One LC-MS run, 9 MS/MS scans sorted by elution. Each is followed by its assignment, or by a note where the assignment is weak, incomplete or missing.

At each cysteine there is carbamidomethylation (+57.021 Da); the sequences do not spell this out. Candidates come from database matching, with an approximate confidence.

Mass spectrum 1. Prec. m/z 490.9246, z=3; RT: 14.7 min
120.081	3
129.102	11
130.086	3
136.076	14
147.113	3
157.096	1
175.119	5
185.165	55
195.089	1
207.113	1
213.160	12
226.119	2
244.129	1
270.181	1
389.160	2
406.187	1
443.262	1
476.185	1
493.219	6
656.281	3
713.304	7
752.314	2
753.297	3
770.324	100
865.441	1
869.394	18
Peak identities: 120.081 (imm F), 129.102 (y1-H2O), 130.086 (y1-NH3), 136.076 (imm Y), 147.113 (y1), 443.262 (b5), 865.441 (y8)
Possible peptides:
* KGSVAYGADKEAFK: low, 60%
Observed mass: 1469.752 Da

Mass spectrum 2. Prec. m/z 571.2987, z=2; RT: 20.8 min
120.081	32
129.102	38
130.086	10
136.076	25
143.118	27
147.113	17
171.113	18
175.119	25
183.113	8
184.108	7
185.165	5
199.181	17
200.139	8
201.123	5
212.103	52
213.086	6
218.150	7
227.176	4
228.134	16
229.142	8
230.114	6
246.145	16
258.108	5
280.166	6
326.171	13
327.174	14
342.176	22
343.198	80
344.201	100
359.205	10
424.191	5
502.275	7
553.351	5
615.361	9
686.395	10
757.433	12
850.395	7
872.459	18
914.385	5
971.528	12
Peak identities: 120.081 (imm F), 129.102 (y1-H2O), 130.086 (y1-NH3), 136.076 (imm Y), 147.113 (y1), 200.139 (y2-H2O), 201.123 (y2-NH3), 218.150 (y2)
Possible peptides:
* KEYQDFLAK: high, 90%
Precursor mass error: +1.2 ppm
Matched intensity: 20%
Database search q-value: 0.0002
Observed mass: 1140.583 Da

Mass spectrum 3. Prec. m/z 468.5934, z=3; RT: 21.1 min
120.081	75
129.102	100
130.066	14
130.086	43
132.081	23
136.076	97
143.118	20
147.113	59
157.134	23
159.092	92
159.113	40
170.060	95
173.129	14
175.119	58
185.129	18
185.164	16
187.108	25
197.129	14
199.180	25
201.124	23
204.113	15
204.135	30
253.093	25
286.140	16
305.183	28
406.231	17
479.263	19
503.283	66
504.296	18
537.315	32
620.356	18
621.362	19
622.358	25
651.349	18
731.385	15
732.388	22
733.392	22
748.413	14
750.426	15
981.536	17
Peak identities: 129.102 (y1-H2O), 130.086 (y1-NH3), 147.113 (y1), 159.113 (a2), 187.108 (b2), 204.135 (y2), 305.183 (y3), 406.231 (y4), 479.263 (HDII internal), 503.283 (y5), 651.349 (b6), 981.536 (y9)
Possible peptides:
* VSVHDIIHPTTGK: very high, 99%
Precursor mass error: +1.1 ppm
Matched intensity: 35%
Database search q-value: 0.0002
Observed mass: 1402.758 Da

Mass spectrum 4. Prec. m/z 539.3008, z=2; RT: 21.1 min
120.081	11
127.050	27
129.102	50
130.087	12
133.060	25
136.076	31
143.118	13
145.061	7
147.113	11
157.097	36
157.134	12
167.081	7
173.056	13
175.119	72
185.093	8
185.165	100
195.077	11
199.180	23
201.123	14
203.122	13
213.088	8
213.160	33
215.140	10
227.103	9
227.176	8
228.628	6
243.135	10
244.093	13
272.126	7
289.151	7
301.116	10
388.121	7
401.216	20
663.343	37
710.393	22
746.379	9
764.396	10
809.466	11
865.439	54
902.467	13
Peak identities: 136.076 (imm Y), 175.119 (y1), 185.165 (a2), 201.123 (VT internal), 213.160 (b2), 227.103 (PE internal), 663.343 (y5), 746.379 (y6-H2O), 764.396 (y6), 865.439 (y7)
Possible peptides:
* IVTTPEVYR: very high, 99%
Precursor mass error: +0.4 ppm
Matched intensity: 46%
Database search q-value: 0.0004
Observed mass: 1076.587 Da

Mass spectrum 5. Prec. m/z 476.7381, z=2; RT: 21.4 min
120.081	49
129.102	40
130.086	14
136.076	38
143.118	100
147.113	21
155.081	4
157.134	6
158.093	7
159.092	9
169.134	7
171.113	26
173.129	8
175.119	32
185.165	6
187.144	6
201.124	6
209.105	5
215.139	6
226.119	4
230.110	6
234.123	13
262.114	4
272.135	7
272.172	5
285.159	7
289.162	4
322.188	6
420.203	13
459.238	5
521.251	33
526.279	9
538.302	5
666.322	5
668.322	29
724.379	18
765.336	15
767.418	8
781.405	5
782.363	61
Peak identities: 120.081 (imm F), 143.118 (a2), 158.093 (y1-NH3), 171.113 (b2), 175.119 (y1), 272.135 (y2-NH3), 285.159 (b3), 289.162 (y2), 420.203 (y3), 521.251 (y4), 668.322 (y5), 765.336 (y6-NH3), 782.363 (y6)
Possible peptides:
* AVNFTMNR: very high, 99%
Precursor mass error: +2.1 ppm
Matched intensity: 59%
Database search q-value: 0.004
Observed mass: 951.462 Da

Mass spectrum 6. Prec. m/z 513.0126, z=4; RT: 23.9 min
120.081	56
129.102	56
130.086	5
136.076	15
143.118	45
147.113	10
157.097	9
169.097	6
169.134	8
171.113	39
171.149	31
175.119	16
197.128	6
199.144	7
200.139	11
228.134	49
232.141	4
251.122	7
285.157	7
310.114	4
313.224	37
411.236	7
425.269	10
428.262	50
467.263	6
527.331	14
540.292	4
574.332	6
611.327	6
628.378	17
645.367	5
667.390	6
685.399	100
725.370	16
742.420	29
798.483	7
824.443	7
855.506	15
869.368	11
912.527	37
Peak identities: 120.081 (imm F), 171.149 (a2), 175.119 (y1), 199.144 (b2), 425.269 (y3), 540.292 (y4), 611.327 (y5), 725.370 (y6), 824.443 (y7)
Possible peptides:
* VVGDHINQAGSFVNADHLR: high, 90%
Precursor mass error: +1.2 ppm
Matched intensity: 20%
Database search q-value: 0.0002
Observed mass: 2048.021 Da

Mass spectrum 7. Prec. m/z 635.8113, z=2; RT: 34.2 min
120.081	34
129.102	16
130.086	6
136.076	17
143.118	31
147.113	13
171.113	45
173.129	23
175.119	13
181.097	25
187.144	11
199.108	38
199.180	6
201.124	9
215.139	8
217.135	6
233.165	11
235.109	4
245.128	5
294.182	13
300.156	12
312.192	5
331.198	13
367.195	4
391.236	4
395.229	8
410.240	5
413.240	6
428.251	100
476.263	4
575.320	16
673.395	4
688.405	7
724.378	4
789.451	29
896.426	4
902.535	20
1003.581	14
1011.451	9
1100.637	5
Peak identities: 129.102 (y1-H2O), 130.086 (y1-NH3), 136.076 (imm Y), 147.113 (y1), 173.129 (a2), 201.124 (b2), 367.195 (y3)
Possible peptides:
* SLMCLAEVYGK: high, 90%
Precursor mass error: -1.3 ppm
Matched intensity: 14%
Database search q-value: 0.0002
Observed mass: 1269.608 Da
Likely co-fragmented peptide: VAPTITLFPPSK, charge 2, m/z 635.87; its peaks: 171.113 (b2), 331.198 (y3), 428.251 (y4), 575.320 (y5), 688.405 (y6), 789.451 (y7), 902.535 (y8), 1003.581 (y9), 1100.637 (y10)

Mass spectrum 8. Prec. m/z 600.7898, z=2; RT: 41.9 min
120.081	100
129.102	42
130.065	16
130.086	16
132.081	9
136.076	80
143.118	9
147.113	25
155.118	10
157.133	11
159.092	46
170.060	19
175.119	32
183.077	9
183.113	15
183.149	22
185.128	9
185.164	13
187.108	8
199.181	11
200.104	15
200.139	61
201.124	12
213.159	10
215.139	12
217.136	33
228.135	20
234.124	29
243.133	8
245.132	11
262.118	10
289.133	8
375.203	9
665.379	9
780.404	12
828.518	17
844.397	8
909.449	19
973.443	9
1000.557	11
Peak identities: 120.081 (imm F), 175.119 (y1), 200.139 (a2), 228.135 (b2), 665.379 (y5-CH4SO), 780.404 (y6-CH4SO), 844.397 (y6), 909.449 (y7-CH4SO), 973.443 (y7)
Possible peptides:
* NLEDFFM[Oxidation]LR: high, 90%
Precursor mass error: +0.5 ppm
Matched intensity: 33%
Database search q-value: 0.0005
Observed mass: 1199.565 Da

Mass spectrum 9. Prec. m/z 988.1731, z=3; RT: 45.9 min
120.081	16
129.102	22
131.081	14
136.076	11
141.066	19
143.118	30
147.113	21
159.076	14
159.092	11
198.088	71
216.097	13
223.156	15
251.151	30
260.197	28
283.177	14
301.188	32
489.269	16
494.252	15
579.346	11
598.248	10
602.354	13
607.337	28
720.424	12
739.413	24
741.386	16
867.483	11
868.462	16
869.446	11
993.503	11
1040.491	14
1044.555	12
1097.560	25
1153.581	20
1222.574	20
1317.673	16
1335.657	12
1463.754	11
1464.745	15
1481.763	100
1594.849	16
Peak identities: 120.081 (imm F), 129.102 (y1-H2O), 131.081 (a2), 141.066 (b2-H2O), 147.113 (y1), 159.076 (b2), 159.092 (imm W), 198.088 (b3-H2O), 216.097 (b3), 223.156 (LH-CO internal), 251.151 (LH internal), 260.197 (y2), 489.269 (y4), 494.252 (GWLH internal), 598.248 (b7-NH3), 602.354 (y5), 739.413 (y6), 741.386 (b14²⁺), 868.462 (y7), 1044.555 (y18²⁺), 1097.560 (y9), 1317.673 (y23²⁺), 1463.754 (b14-H2O), 1464.745 (b14-NH3), 1481.763 (b14), 1594.849 (y14)
Possible peptides:
* GTGLGNDFLGWLHLPSSITQEHLNDLK: very high, 99%
Precursor mass error: -0.3 ppm
Matched intensity: 71%
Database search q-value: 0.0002
Observed mass: 2961.497 Da

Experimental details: Proteolysis: trypsin. The mass spectrometer used was Q Exactive HF, with HCD as the fragmentation method.